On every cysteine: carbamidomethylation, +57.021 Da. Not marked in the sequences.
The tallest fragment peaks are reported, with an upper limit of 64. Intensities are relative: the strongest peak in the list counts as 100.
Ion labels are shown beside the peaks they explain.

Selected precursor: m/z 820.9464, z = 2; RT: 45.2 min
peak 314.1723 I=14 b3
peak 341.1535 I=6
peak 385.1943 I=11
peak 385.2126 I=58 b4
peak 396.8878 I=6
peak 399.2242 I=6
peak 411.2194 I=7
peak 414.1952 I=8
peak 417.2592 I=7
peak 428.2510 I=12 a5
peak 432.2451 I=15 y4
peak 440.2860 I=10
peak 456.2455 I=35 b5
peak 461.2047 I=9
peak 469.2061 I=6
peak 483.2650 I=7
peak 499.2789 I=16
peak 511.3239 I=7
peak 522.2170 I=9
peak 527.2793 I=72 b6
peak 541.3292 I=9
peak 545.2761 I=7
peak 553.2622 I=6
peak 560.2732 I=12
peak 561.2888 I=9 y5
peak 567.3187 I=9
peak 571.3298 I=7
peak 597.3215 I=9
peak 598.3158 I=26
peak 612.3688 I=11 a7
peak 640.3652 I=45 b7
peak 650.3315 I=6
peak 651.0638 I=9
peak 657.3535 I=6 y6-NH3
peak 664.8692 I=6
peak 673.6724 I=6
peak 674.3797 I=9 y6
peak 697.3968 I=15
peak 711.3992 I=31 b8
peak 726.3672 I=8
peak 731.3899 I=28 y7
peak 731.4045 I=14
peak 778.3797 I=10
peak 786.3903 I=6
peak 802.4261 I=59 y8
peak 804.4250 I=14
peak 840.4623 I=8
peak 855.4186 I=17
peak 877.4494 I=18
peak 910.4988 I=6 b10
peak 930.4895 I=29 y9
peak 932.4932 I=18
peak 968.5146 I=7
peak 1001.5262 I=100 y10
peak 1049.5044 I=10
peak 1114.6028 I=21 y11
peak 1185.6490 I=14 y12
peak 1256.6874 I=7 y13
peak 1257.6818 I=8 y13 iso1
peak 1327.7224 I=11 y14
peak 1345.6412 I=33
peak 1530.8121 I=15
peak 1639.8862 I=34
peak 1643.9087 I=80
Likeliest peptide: AELAAAIAQAGLEDAVK
How sure: near certain
Monoisotopic mass: 1639.8781 Da
Precursor mass error: +0.1 ppm
Intensity explained: 53%
Bond coverage: 11 of 16
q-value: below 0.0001
Protein match: Glycosyltransferase (CCNA_01104, A0A0H3C8N1)
Residues: 250-266
Protein's organism: Caulobacter vibrioides
Order taken from the database: A1-L3, D14-K17

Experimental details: Organism of origin: Caulobacter vibrioides NA1000. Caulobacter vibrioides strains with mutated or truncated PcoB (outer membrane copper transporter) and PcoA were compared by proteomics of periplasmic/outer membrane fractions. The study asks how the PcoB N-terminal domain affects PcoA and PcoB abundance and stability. Experimental condition: strain: NA1000; medium: PYE. Peptides were generated by digestion with trypsin. MS used: timsTOF Pro.